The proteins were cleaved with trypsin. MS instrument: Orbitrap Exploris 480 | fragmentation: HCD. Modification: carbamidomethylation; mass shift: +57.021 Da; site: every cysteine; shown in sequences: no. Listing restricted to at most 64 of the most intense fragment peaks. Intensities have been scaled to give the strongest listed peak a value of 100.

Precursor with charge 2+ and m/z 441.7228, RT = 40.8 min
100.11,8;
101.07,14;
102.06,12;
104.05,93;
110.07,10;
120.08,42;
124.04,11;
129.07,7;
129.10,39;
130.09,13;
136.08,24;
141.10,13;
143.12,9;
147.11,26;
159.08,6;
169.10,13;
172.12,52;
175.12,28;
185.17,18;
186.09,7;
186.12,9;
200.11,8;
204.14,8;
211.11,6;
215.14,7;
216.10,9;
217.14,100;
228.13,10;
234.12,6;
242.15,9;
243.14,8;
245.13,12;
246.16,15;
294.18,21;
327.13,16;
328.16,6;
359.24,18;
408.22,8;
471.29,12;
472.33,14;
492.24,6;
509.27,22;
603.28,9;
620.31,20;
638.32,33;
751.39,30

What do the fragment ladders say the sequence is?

For precursor m/z 441.7228 and charge 2+: neutral mass 881.431 Da.

y ladder, starting at 19.018 for water plus a proton, read from the C-terminus:
y1 147.11: +128.09 = K
y2 294.18: +147.07 = F
y3 408.22: +114.04 = N
y4 509.27: +101.05 = T
y5 638.32: +129.05 = E
y6 751.39: +113.07 = L/I
Interval from the last y ion to the full peptide (MH+): 131.05 = M

The assignment is MLETNFK, and calculation gives its mass as 881.432 Da. The mass differences alone cannot distinguish L from I.

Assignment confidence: 0.99
Fragment annotation: a(2) at 217.14, immonium M at 104.05, immonium F at 120.08, y(1)-H2O at 129.10, y(5) at 638.32, y(6) at 751.39, y(1) at 147.11, y(4) at 509.27, y(2) at 294.18, y(5)-H2O at 620.31, y(1)-NH3 at 130.09, immonium E at 102.06, b(2) at 245.13, int TN at 216.10, y(3) at 408.22, y(4)-NH3 at 492.24